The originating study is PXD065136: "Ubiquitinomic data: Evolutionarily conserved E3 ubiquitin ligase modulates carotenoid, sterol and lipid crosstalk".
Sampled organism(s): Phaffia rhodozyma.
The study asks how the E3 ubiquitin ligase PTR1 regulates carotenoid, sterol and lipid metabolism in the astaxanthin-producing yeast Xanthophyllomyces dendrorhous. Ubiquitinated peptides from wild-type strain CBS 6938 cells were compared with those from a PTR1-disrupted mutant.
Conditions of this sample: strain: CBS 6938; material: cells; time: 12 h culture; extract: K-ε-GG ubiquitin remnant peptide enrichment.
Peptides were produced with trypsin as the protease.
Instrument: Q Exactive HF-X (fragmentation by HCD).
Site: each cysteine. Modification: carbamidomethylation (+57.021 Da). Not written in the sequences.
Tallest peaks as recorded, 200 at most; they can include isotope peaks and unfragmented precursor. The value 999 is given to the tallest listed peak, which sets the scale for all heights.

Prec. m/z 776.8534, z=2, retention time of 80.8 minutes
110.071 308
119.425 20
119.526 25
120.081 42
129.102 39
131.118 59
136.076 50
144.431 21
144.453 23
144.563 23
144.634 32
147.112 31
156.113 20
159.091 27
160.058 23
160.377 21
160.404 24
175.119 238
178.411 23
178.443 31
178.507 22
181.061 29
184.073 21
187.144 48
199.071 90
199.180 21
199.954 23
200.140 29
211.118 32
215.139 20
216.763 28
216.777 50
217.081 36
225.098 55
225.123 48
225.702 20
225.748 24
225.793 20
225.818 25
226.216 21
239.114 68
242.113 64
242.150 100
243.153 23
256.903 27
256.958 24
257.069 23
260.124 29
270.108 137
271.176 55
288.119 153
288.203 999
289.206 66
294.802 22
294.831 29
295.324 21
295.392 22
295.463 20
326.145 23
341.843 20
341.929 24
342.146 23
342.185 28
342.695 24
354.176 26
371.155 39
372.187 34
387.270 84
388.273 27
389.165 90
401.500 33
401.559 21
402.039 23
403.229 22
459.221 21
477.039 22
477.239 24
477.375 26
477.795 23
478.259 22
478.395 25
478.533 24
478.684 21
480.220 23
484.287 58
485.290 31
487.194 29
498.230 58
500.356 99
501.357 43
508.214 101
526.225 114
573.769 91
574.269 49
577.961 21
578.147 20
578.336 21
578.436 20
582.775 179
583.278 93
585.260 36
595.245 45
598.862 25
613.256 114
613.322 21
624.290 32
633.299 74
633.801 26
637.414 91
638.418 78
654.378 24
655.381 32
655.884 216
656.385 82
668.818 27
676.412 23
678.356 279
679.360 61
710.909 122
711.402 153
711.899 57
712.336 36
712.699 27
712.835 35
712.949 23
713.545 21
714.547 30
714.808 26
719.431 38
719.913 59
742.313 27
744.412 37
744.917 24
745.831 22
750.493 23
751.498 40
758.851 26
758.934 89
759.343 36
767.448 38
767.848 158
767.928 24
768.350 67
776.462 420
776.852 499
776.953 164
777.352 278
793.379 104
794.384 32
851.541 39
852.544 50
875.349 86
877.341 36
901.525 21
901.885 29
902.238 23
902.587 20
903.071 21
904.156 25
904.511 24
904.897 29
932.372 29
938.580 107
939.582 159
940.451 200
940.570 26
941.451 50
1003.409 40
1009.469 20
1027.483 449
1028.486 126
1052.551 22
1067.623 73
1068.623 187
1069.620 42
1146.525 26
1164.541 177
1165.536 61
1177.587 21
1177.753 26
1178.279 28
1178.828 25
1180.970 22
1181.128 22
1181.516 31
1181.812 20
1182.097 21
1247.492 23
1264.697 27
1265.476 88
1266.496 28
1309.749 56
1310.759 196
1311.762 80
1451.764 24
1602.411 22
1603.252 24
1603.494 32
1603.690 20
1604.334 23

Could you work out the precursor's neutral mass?
A neutral mass of 1551.692 Da follows from (m/z − 1.00728) × 2.

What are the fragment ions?
y1 +R 175.119 | y2 +L 288.203 | y3 +D 403.229 | y6 +GAF 678.356 | y7 +D 793.379 | y8 +F 940.451 | y9 +S 1027.483 | y10 +H 1164.541 | y10^2+ 582.775 | y11^2+ +T 633.299 | y12^2+ +A 668.818 | y13^2+ +S 712.336 | b2 +[Acetyl]-SS 217.081 | b3 +A 288.119 | b4 +T 389.165 | b5 +H 526.225 | b6 +S 613.256 | b8 +FD 875.349 | b9 +G 932.372 | b10 +A 1003.409 | y2-NH3 271.176 | y9-H2O 1009.469 | y10-H2O 1146.525 | y10-H2O^2+ 573.769 | y11-H2O^2+ 624.290 | b2-H2O 199.071 | b3-H2O 270.108 | b4-H2O 371.155 | b5-H2O 508.214 | b6-H2O 595.245 | b7-H2O 742.313 | b12-H2O 1247.492 | a3 260.124 | a5 498.230 | a6 585.260 | prec-H2O^2+ 767.848 | prec^2+ 776.852 | internal-TH-CO 211.118 | internal-HS 225.098 | internal-TH 239.114 | internal-THS 326.145 | internal-HSFD 487.194 | immonium H 110.071 | immonium F 120.081 | y2 iso1 289.206 | y10-H2O^2+ iso1 574.269 | y10^2+ iso1 583.278 | y11^2+ iso1 633.801 | y6 iso1 679.360 | y13^2+ iso1 712.835 | prec-H2O^2+ iso1 768.350 | prec^2+ iso1 777.352 | y7 iso1 794.384 | y8 iso1 941.451 | y9 iso1 1028.486 | y10 iso1 1165.536

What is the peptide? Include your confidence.
- [Acetyl]-SSATHSFDGAFDLR 99%

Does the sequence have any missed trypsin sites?
No missed sites.

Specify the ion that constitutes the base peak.
At m/z 288.203: y2, corresponding to the last 2 residues (LR), charge 1+.

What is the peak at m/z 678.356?
Ion y6 is the peak at m/z 678.356: the last 6 residues (GAFDLR), charge 1+.